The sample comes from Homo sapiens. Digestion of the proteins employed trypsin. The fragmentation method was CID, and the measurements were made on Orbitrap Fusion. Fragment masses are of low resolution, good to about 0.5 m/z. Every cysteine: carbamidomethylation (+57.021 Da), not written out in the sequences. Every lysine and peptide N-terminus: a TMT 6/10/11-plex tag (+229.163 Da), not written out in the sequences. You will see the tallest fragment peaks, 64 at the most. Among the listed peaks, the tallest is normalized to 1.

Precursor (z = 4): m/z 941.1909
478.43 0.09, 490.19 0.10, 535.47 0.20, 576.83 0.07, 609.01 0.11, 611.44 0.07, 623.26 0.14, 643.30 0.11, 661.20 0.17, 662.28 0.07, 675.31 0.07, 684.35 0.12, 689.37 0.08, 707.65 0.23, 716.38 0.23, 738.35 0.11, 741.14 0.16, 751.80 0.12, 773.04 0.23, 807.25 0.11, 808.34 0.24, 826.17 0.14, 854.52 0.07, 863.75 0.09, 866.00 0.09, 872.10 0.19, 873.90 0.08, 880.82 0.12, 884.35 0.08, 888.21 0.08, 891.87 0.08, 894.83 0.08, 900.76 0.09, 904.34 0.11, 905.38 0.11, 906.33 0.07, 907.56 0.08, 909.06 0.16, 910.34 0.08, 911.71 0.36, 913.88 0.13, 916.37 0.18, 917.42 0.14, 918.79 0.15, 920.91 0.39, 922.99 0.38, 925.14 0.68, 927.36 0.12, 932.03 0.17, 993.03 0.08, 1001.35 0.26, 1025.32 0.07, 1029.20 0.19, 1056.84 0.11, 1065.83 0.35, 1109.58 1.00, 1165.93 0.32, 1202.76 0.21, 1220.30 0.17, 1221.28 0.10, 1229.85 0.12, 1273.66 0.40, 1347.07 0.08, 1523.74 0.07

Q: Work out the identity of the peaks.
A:
623.26	y3 +CSK
738.35	y4 +D
1065.83	y13²⁺
1109.58	y14²⁺ +S
1165.93	y15²⁺ +L
1273.66	y17²⁺ +SQ
1347.07	y18²⁺ +M(ox)
1025.32	y21³⁺ +HEN
689.37	b4
478.43	b6²⁺ +HE
535.47	b7²⁺ +N
609.01	b8²⁺ +M(ox)
716.38	b10²⁺ +SQ
773.04	b11²⁺ +L
880.82	b13²⁺ +SE
911.71	b19³⁺
872.10	b13-H2O²⁺
808.34	b5-H2O or y9²⁺

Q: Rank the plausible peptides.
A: ETQTHENM(ox)SQLSEEEQNKDYQDCSK
Est. probability: 99%

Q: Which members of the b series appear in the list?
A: b4, b6, b7, b8, b10, b11, b13 and b19.

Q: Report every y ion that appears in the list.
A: y3, y4, y13, y14, y15, y17, y18 and y21.

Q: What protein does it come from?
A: Kanadaptin (SLC4A1AP, Q9BWU0), residues 647 to 671.

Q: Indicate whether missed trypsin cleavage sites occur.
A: 1 altogether: after K18.